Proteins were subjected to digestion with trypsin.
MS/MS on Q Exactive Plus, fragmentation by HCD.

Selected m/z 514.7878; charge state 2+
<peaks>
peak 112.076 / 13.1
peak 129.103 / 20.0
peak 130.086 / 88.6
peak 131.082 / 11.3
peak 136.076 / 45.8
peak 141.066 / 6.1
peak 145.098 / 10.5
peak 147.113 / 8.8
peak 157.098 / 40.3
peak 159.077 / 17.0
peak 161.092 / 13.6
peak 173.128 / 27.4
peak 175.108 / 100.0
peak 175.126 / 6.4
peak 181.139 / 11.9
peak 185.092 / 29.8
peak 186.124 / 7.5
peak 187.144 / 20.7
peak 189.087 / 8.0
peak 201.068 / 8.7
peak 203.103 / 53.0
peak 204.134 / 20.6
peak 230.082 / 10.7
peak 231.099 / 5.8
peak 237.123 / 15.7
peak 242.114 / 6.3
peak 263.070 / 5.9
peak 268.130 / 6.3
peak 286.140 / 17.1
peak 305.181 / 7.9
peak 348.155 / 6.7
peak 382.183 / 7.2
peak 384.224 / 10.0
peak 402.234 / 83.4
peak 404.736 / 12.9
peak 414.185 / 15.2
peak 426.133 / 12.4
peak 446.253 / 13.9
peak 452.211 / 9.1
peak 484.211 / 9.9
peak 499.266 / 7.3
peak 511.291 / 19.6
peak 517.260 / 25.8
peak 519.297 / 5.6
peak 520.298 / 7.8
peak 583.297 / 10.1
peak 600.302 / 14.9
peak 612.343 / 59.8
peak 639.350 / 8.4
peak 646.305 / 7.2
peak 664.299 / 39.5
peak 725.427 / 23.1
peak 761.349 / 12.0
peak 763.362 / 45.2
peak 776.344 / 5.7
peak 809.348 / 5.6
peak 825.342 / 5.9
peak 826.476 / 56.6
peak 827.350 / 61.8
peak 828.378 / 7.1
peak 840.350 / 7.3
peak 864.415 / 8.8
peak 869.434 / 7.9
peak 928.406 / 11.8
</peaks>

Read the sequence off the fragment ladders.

From precursor m/z 514.7878 and charge 2+, the neutral mass comes to 1027.561 Da.

y ions in order from the C-terminus, measured from water plus a proton (19.018):
y1 181.139: +162.121 = R(+6.02)
y 511.291: +330.152 = a gap (residues unknown)
y 612.343: +101.052 = T
y 725.427: +113.084 = L/I
y 826.476: +101.049 = T
From: last y ion; to: whole peptide (MH+); difference: 202.09 = a gap consistent with A + M, or C + V, or T + T

Together the steps give (202.09 Da)TLT(330.152 Da)R[Label:13C(6)], with each open stretch written as its mass. L is written for L/I.

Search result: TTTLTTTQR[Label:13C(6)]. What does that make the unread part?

Gap 202.09 -> TT (202.095)
Gap 330.152 -> TTQ (330.154)
Calculated mass 1027.561 Da; observed 1027.561 Da.

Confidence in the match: 0.99
Assigned peaks:
181.139,y1
511.291,y4
612.343,y5
725.427,y6
826.476,y7
203.103,b2
404.736,y7-18^2
185.092,b2-18
286.140,b3-18
175.108,a2